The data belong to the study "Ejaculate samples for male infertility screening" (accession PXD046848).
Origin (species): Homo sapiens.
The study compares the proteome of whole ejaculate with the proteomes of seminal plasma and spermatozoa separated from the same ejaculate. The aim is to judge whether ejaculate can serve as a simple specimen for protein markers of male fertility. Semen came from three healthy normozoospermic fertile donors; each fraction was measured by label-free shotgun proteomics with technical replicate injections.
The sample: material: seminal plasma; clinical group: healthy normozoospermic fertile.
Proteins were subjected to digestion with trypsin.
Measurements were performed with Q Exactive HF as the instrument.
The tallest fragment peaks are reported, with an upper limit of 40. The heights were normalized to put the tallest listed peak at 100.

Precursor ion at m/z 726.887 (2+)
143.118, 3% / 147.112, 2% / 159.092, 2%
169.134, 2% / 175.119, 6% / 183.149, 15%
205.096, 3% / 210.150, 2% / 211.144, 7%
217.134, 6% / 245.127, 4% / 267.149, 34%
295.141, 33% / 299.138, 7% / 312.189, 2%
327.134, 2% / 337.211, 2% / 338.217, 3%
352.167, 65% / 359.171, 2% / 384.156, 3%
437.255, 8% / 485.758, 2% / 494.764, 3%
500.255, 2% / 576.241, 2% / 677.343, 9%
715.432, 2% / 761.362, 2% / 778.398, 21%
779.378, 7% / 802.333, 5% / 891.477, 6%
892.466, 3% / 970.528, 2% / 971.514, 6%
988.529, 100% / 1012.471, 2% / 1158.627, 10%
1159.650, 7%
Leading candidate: FFGLPITGMLNSR
Confidence: confident
Modified residues: none | Chemical formula: C67H105N17O17S | Matched intensity: 82% | Backbone bonds with an ion: 7 of 12 | Protein match: Matrilysin (MMP7, P09237) | Protein positions: 65-77 | Taxon: Homo sapiens | Residues the ladder does not order: G8-S12
Annotation: y1 = 175.119, y6 = 677.343, y7 = 778.398, y8 = 891.477, y9 = 988.529, y9 2+ = 494.764, y11 = 1158.627, b2 = 295.141, b3 = 352.167, y2-NH3 = 245.127, y3-NH3 = 359.171, y7-NH3 = 761.362, y9-H2O = 970.528, y9-NH3 = 971.514, y9-H2O 2+ = 485.758, a2 = 267.149, int. LP-CO = 183.149, int. FG = 205.096, int. LP = 211.144, int. PITGM = 500.255